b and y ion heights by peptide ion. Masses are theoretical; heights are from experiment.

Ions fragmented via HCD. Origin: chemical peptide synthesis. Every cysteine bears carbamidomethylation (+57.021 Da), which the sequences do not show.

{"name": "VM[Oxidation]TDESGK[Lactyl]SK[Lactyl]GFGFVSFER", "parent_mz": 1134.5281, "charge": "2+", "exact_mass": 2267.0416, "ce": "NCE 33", "mz": [175.119, 247.111, 304.162, 348.159, 451.230, 463.186, 538.262, 592.228, 637.330, 784.399, 841.420, 982.951, 988.489, 1011.476, 1045.510, 1245.626, 1332.658, 1532.774, 1589.796, 1676.828, 1805.870, 1920.897], "intensity": [100, 16, 6, 3, 7, 4, 30, 2, 10, 6, 22, 2, 10, 2, 49, 15, 37, 6, 15, 13, 5, 3], "annotation": ["y1", "b2", "y2", "b3", "y3", "b4", "y4", "b5", "y5", "y6", "y7", "b17²⁺", "y8", "y17²⁺", "y9", "y10", "y11", "y12", "y13", "y14", "y15", "y16"]}

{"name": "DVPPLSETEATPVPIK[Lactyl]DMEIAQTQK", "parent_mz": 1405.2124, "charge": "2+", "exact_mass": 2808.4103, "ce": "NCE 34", "mz": [147.113, 275.171, 312.155, 376.219, 409.208, 504.278, 575.315, 609.324, 688.399, 817.441, 948.482, 968.457, 1039.494, 1063.509, 1140.542, 1263.625, 1298.165, 1473.762, 1669.883, 1770.931], "intensity": [34, 30, 18, 34, 12, 28, 88, 12, 38, 26, 41, 12, 24, 24, 26, 27, 27, 100, 65, 15], "annotation": ["y1", "y2", "b3", "y3", "b4", "y4", "y5", "b6", "y6", "y7", "y8", "b9", "b10", "y9", "b11", "y10", "y23²⁺", "y12", "y14", "y15"]}

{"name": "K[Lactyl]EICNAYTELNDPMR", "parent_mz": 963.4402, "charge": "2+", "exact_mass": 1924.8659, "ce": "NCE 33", "mz": [175.119, 306.159, 330.166, 403.212, 443.250, 518.239, 632.282, 745.366, 798.861, 874.409, 975.456, 1138.520, 1209.557, 1323.600], "intensity": [15, 1, 53, 100, 24, 7, 10, 17, 1, 13, 36, 46, 23, 25], "annotation": ["y1", "y2", "b2", "y3", "b3", "y4", "y5", "y6", "y13²⁺", "y7", "y8", "y9", "y10", "y11"]}

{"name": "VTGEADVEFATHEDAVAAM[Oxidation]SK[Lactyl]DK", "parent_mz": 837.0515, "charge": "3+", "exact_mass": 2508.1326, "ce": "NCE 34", "mz": [147.113, 201.123, 258.145, 262.140, 387.187, 462.256, 549.288, 562.269, 573.251, 629.291, 695.319, 696.323, 767.360, 838.398, 854.896, 919.417, 937.466, 968.951, 1008.503, 1026.465, 1061.984, 1123.530, 1124.507, 1126.505, 1155.016, 1205.539, 1252.573, 1389.631, 1490.679], "intensity": [38, 100, 21, 22, 27, 19, 48, 12, 15, 38, 27, 29, 54, 65, 41, 31, 45, 23, 15, 16, 30, 84, 24, 14, 67, 19, 42, 38, 19], "annotation": ["y1", "b2", "b3", "y2", "b4", "y3", "y4", "y10²⁺", "b6", "b12²⁺", "y12²⁺", "y5", "y6", "y7", "y15²⁺", "y16²⁺", "y8", "y17²⁺", "y9", "y18²⁺", "y19²⁺", "y10", "b21²⁺", "y20²⁺", "y21²⁺", "y22²⁺", "y11", "y12", "y13"]}

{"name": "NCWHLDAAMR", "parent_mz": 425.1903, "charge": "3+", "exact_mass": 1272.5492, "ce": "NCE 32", "mz": [153.583, 175.119, 189.102, 224.620, 275.081, 306.159, 338.676, 377.197, 407.205, 448.234, 461.160, 500.245, 563.261, 580.260, 598.219, 676.345, 711.303, 813.404], "intensity": [1, 100, 5, 3, 4, 56, 1, 32, 70, 34, 1, 26, 28, 12, 2, 35, 1, 9], "annotation": ["y2²⁺", "y1", "y3²⁺", "y4²⁺", "b2", "y2", "y6²⁺", "y3", "y7²⁺", "y4", "b3", "y8²⁺", "y5", "y9²⁺", "b4", "y6", "b5", "y7"]}

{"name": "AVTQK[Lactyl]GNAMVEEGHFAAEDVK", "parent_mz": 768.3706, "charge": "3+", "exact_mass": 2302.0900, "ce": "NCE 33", "mz": [147.113, 171.113, 246.181, 272.160, 329.182, 361.208, 386.203, 400.219, 458.730, 487.241, 487.242, 490.251, 551.762, 561.288, 600.335, 616.283, 632.325, 665.817, 665.819, 694.330, 731.338, 766.856, 779.393, 823.878, 842.437, 852.388, 916.452, 952.446, 973.474, 973.477, 1067.000, 1102.516, 1231.559, 1330.627, 1330.631, 1461.668, 1532.705, 1646.748, 1703.769], "intensity": [68, 70, 100, 26, 14, 20, 30, 9, 8, 7, 7, 10, 9, 21, 11, 9, 28, 13, 13, 9, 20, 22, 37, 9, 4, 70, 21, 38, 45, 45, 11, 42, 83, 55, 55, 33, 12, 4, 11], "annotation": ["y1", "b2", "y2", "b3", "b6²⁺", "y3", "b7²⁺", "b4", "y8²⁺", "y9²⁺", "b9²⁺", "y4", "y10²⁺", "y5", "b5", "y11²⁺", "y6", "y12²⁺", "b12²⁺", "b13²⁺", "y13²⁺", "y14²⁺", "y7", "y15²⁺", "b8", "y16²⁺", "y8", "y17²⁺", "y9", "b9", "y19²⁺", "y10", "y11", "y12", "b12", "y13", "y14", "y15", "y16"]}

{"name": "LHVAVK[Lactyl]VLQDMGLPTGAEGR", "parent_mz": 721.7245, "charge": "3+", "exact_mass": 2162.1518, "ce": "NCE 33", "mz": [175.119, 232.140, 245.124, 251.150, 344.175, 350.219, 360.724, 400.717, 410.258, 421.256, 466.800, 489.242, 520.324, 588.343, 590.289, 687.342, 720.440, 800.426, 819.509, 857.448, 932.593, 988.488, 1060.651, 1103.515, 1175.678, 1231.574, 1363.740], "intensity": [10, 12, 3, 9, 17, 7, 10, 1, 3, 6, 2, 12, 12, 5, 12, 100, 28, 5, 28, 27, 10, 12, 3, 13, 8, 5, 8], "annotation": ["y1", "y2", "y5²⁺", "b2", "y7²⁺", "b3", "b6²⁺", "y8²⁺", "b7²⁺", "b4", "b8²⁺", "y5", "b5", "b10²⁺", "y6", "y7", "b6", "y8", "b7", "y9", "b8", "y10", "b9", "y11", "b10", "y12", "b12"]}

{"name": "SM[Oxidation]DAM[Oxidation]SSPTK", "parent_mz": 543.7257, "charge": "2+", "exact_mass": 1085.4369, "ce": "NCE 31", "mz": [147.113, 235.075, 248.160, 345.213, 350.102, 421.139, 432.245, 519.277, 568.174, 655.206, 666.313, 737.350, 852.377], "intensity": [13, 47, 13, 48, 22, 10, 14, 10, 3, 3, 44, 45, 100], "annotation": ["y1", "b2", "y2", "y3", "b3", "b4", "y4", "y5", "b5", "b6", "y6", "y7", "y8"]}

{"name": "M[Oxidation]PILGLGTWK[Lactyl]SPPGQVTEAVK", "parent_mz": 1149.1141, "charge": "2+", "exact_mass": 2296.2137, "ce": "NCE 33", "mz": [147.113, 245.095, 246.181, 317.218, 358.180, 446.261, 471.264, 528.285, 547.309, 641.369, 646.377, 698.391, 774.436, 799.438, 831.457, 928.510, 985.518, 1025.563, 1112.595, 1272.666, 1312.711, 1498.790, 1599.838, 1656.859, 1769.943, 1826.965, 1940.049], "intensity": [6, 25, 4, 6, 40, 5, 10, 10, 12, 6, 6, 3, 3, 2, 10, 15, 1, 100, 37, 2, 13, 8, 2, 10, 2, 6, 2], "annotation": ["y1", "b2", "y2", "y3", "b3", "y4", "b4", "b5", "y5", "b6", "y6", "b7", "y7", "b8", "y8", "y9", "b9", "y10", "y11", "b11", "y12", "y13", "y14", "y15", "y16", "y17", "y18"]}

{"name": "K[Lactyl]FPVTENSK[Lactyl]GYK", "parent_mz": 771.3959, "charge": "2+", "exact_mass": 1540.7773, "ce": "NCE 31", "mz": [147.113, 310.176, 348.192, 367.198, 445.245, 449.219, 488.243, 499.743, 544.313, 567.314, 588.301, 597.804, 654.346, 671.338, 698.343, 768.389, 897.431, 975.478, 998.479, 1097.547, 1194.600, 1232.616, 1341.668], "intensity": [19, 4, 27, 10, 3, 3, 6, 2, 6, 6, 2, 48, 12, 10, 1, 13, 9, 2, 52, 13, 100, 1, 10], "annotation": ["y1", "y2", "b2", "y3", "b3", "y7²⁺", "b8²⁺", "y8²⁺", "b4", "y4", "b9²⁺", "y10²⁺", "y5", "y11²⁺", "b11²⁺", "y6", "y7", "b8", "y8", "y9", "y10", "b10", "y11"]}

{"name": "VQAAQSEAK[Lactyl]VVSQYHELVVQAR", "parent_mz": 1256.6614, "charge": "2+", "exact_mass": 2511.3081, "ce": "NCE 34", "mz": [175.119, 228.134, 246.156, 299.171, 370.208, 374.215, 473.283, 572.352, 685.436, 814.478, 951.537, 985.495, 1114.600, 1242.659, 1329.691, 1428.759, 1527.828, 1727.944, 1798.981, 1928.024], "intensity": [16, 57, 13, 52, 23, 29, 38, 29, 32, 23, 44, 19, 28, 13, 100, 85, 64, 24, 28, 11], "annotation": ["y1", "b2", "y2", "b3", "b4", "y3", "y4", "y5", "y6", "y7", "y8", "b9", "y9", "y10", "y11", "y12", "y13", "y14", "y15", "y16"]}